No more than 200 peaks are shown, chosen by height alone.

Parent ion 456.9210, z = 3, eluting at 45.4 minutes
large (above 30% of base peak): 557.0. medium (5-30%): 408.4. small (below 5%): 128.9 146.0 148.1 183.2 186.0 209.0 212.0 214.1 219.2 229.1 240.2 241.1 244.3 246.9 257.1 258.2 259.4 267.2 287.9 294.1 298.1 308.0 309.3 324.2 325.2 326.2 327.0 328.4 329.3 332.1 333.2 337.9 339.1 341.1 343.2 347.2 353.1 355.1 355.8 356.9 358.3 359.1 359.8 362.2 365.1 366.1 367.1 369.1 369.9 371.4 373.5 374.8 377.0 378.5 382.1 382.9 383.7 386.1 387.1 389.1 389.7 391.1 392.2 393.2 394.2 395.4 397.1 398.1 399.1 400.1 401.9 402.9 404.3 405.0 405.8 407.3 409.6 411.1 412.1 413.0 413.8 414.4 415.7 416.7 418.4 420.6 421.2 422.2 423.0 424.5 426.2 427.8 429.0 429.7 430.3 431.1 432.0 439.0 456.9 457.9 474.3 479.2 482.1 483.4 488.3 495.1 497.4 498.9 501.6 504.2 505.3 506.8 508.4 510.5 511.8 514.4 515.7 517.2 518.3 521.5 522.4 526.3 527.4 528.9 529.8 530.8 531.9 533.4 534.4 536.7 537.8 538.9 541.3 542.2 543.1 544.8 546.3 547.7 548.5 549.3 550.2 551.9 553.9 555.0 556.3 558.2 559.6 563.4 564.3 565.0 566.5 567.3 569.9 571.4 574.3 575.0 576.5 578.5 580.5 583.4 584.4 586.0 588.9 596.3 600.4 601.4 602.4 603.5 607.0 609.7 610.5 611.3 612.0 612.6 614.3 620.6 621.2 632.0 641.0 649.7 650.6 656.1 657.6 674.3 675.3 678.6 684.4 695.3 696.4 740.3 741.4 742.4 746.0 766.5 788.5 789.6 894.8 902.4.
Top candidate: AGQPLLDQKAKAE (confidence 99%)
Formula: C59H101N17O20 | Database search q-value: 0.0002 | Protein: Ankyrin repeat-containing protein P1E11.10 (SPCP1E11.10, Q9UU77) | Residues: 156-168 | Species: Schizosaccharomyces pombe | Observed mass: 1367.741 Da
Peak identities: 557.0 -> y10++, 408.4 -> y11-H2O+++ or b12+++, 395.4 -> y7++, 337.9 -> y6++, 649.7 -> y12++, 257.1 -> b3, 621.2 -> y11++, 508.4 -> y9++

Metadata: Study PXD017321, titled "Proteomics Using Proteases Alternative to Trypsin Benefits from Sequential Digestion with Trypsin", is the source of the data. Species sampled: Schizosaccharomyces pombe OY26. Conditions of this sample: strain: oy26; material: whole cell lysate; extract: in-gel digest with GluC. Enzyme used for proteolysis: Glu-C. Recorded with CID fragmentation (instrument: LTQ Orbitrap Elite). Fragments were measured at unit resolution, so match them within 0.5 m/z.